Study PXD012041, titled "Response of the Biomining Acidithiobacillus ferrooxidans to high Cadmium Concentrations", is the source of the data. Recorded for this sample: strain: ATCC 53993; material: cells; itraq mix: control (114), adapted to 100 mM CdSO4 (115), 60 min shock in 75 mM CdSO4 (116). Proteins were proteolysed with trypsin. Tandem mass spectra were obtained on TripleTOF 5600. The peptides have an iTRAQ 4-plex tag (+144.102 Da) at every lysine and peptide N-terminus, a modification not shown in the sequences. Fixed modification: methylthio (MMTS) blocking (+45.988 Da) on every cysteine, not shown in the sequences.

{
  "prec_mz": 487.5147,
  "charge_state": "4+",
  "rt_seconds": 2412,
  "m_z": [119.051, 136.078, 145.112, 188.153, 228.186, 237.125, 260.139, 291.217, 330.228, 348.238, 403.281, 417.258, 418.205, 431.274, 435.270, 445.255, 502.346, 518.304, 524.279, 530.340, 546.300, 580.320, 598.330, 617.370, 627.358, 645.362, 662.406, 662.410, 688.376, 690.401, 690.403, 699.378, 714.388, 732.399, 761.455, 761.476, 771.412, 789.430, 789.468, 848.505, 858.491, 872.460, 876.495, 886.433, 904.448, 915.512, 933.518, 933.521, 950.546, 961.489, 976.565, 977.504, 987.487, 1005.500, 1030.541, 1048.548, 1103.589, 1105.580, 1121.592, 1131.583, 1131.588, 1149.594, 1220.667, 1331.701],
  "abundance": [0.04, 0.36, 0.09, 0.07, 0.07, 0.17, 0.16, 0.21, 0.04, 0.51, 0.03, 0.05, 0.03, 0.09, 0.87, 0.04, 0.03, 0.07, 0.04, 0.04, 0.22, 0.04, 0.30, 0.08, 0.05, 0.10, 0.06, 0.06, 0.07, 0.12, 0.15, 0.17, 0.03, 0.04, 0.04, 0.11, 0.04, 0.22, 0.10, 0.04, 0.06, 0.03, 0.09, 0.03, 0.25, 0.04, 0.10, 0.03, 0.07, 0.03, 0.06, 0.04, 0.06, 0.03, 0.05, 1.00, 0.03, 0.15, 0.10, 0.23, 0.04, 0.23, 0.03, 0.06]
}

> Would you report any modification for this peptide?
No modifications to list.

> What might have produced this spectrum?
{"DTGKVSGDTVTYSGK": "99%"}

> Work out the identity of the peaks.
1048.548  b(8)
435.270  y(3)
348.238  y(2)
136.078  imm(Y)
598.330  y(4)
1149.594  b(9)
291.217  y(1)
699.378  y(5)
260.139  b(1)
690.403  b(4)
761.476  a(5)
789.468  b(5)
431.274  int TGK
876.495  b(6)
662.406  a(4)
858.491  b(6)-H2O
1331.701  b(11)-H2O
1030.541  b(8)-H2O
417.258  y(3)-H2O
580.320  y(4)-H2O
1131.588  b(9)-H2O
530.340  int TGKV
330.228  y(2)-H2O
848.505  a(6)
915.512  b(7)-H2O
418.205  b(3)
933.521  b(7)

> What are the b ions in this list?
b1, b3, b4, b5, b6, b7, b8 and b9.

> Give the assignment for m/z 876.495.
What appears at m/z 876.495 is b(6), namely the first 6 residues (DTGKVS), charge 1+.

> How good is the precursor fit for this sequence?
theoretical_mz=487.5153; error=-1.3 ppm.

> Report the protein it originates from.
Rusticyanin (rus, B7JAQ0), residues 54 to 68.